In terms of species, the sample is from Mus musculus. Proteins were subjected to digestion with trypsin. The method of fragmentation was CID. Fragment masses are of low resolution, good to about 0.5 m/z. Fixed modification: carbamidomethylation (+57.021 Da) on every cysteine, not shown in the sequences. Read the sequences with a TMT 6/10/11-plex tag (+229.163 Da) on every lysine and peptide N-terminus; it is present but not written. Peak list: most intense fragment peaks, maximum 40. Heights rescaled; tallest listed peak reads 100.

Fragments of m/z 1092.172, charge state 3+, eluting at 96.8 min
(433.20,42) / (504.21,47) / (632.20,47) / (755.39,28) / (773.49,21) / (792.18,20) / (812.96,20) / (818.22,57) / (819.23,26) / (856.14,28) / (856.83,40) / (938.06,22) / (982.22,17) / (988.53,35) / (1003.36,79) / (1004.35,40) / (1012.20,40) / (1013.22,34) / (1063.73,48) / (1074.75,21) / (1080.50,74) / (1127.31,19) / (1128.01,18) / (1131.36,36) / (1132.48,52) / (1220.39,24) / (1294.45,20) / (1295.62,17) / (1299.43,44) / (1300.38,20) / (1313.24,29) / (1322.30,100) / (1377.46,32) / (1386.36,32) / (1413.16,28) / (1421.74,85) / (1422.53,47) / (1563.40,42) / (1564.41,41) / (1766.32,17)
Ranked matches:
1. DGFQDGYGTETYSDGGTYQGQWQAGK 0.99
Molecular formula: C138[13C]8H206N34[15N]2O50
Monoisotopic mass: 3273.4893 Da
Share of listed intensity explained: 72%
Bonds covered: 14 of 25
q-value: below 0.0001
Protein: Junctophilin-4 (Jph4, Q80WT0)
Neutral mass: 3273.494 Da
Order not fixed by the main ion series: D1-D5, G6-Y7, G8-E10, G15-T17, G20-Q21, G25-K26
Interpreted peaks:
- b22^2+, 1322.30
- b24^2+, 1421.74
- y7, 1003.36
- y5, 818.22
- y19^2+, 1132.48
- y3, 504.21
- y4, 632.20
- b10 or y22^2+, 1299.43
- y2, 433.20
- b12, 1563.40
- b12 M+1, 1564.41
- b7, 1012.20
- y14^2+, 856.83
- y7 M+1, 1004.35
- y8, 1131.36
- y16^2+, 988.53
- b23^2+, 1386.36
- y12^2+, 755.39
- y5 M+1, 819.23
- b21-18^2+ or b21-17^2+, 1220.39
- y15^2+, 938.06
- y13^2+, 812.96
- y9, 1294.45
- b5, 792.18
- b19-18^2+, 1127.31
- b17-18^2+ or b17-17^2+, 982.22
- y9 M+1, 1295.62